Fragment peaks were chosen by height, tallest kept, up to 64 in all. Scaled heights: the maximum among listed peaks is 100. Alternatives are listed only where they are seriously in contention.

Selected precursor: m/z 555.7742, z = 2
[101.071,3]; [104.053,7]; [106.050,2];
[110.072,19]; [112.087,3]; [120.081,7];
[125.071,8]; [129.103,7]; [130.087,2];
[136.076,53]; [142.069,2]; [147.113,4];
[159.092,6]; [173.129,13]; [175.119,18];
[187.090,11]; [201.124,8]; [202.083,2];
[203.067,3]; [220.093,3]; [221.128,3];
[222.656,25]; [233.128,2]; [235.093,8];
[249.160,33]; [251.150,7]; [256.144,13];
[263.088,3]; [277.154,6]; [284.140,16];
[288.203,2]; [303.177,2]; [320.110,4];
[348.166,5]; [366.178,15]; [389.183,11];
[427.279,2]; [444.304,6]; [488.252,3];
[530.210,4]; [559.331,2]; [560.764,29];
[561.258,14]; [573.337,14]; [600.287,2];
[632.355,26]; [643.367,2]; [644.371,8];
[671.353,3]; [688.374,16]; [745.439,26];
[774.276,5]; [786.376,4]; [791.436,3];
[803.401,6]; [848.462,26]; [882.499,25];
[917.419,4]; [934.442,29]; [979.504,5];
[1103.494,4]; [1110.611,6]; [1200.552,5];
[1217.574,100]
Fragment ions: 848.46 y8, 175.12 y1, 573.34 y5, 235.09 a2, 644.37 y6, 120.08 immonium F, 104.05 immonium M, 979.50 y9, 320.11 b3, 791.44 y7, 263.09 b2, 112.09 immonium R-17
Possible sequences:
1. MMGFAPLTSR 90%
Share of listed intensity explained: 15%
Neutral mass: 1109.534 Da

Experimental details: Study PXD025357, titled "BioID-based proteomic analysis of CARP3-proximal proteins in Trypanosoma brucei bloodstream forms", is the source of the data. Sample from Trypanosoma brucei. Experimental condition: material: cells; time: bloodstream form. The protease used was trypsin. Note that the instrument was Q Exactive. Charge deconvolution was applied to those fragments whose charge was readable.